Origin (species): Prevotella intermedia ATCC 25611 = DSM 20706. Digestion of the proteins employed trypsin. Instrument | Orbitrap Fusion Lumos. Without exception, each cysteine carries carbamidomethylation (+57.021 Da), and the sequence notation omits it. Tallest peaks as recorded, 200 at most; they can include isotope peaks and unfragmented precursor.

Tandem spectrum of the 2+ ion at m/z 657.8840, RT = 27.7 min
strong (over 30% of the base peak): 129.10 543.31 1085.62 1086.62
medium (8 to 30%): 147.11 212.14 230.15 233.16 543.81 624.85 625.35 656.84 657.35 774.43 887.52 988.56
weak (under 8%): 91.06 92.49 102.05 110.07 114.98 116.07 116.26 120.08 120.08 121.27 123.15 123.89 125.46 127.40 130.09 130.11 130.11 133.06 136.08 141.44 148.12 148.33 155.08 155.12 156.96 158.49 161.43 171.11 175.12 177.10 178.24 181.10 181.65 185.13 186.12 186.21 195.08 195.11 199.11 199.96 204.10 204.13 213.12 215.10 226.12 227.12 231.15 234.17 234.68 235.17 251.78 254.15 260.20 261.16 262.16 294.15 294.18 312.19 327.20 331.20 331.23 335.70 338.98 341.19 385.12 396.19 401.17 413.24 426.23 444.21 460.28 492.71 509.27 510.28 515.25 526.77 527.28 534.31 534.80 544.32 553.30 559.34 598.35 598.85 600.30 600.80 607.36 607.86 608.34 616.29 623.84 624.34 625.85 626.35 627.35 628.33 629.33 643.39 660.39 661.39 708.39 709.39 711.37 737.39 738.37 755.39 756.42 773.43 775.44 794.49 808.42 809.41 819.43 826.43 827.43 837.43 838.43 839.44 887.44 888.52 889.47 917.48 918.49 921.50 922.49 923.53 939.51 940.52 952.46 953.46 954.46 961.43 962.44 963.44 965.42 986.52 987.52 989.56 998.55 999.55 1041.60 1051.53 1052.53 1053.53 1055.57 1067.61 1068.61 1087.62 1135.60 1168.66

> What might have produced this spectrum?
TKPTLNTVEAIK (0.99)

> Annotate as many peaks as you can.
m/z 1085.62: y10
m/z 129.10: y1-H2O
m/z 543.31: y10++
m/z 1086.62: y10 13C
m/z 230.15: b2
m/z 543.81: y10++ 13C
m/z 887.52: y8
m/z 988.56: y9
m/z 774.43: y7
m/z 212.14: b2-H2O
m/z 147.11: y1
m/z 199.11: internal PT
m/z 989.56: y9 13C
m/z 171.11: internal PT-CO
m/z 1067.61: y10-H2O
m/z 130.11: y1-H2O 13C
m/z 1087.62: y10 13C2
m/z 460.28: y4
m/z 607.36: y11++
m/z 660.39: y6
m/z 426.23: internal PTLN
m/z 888.52: y8 13C
m/z 626.35: internal PTLNTV
m/z 130.09: y1-NH3
m/z 775.44: y7 13C
m/z 534.31: y10-H2O++
m/z 185.13: internal AI
m/z 331.23: y3
m/z 312.19: internal PTL
m/z 1068.61: y10-H2O 13C
m/z 559.34: y5
m/z 294.18: internal PTL-H2O
m/z 534.80: y10-H2O++ 13C
m/z 260.20: y2
m/z 544.32: y10++ 13C2
m/z 607.86: y11++ 13C
m/z 181.10: internal PT-H2O
m/z 327.20: b3
m/z 231.15: b2 13C
m/z 213.12: b2-NH3
m/z 1055.57: b10
m/z 1168.66: b11
m/z 598.85: y11-NH3++
m/z 413.24: internal VEAI
m/z 756.42: b7
m/z 627.35: internal PTLNTV 13C
m/z 661.39: y6 13C
m/z 598.35: y11-H2O++
m/z 444.21: internal NTVE
m/z 102.05: imm(E)
m/z 148.12: y1 13C

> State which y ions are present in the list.
y1, y2, y3, y4, y5, y6, y7, y8, y9, y10 and y11.

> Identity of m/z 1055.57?
The signal at m/z 1055.57 is annotated b10: the first 10 residues (TKPTLNTVEA), charge 1+.

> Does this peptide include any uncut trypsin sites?
No, none.